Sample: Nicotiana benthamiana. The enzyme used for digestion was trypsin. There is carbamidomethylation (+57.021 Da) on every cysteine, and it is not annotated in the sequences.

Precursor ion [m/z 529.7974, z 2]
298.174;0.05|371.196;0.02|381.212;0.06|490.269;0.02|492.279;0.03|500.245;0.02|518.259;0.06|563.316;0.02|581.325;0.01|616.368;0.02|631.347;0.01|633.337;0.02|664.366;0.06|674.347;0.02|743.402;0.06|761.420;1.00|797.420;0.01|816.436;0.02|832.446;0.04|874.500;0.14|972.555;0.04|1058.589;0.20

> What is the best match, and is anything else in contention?
  SPLPTATFPK (confidence 99%)

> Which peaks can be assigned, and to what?
761.420 -> y7, 1058.589 -> parent, 874.500 -> y8, 743.402 -> y7-H2O, 381.212 -> y7++, 518.259 -> PTATF internal, 664.366 -> y6, 298.174 -> b3, 492.279 -> y4, 563.316 -> y5, 797.420 -> b8-H2O, 581.325 -> PLPTAT internal

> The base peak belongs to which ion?
For m/z 761.420, the assignment is y7: the last 7 residues (PTATFPK), charge 1+.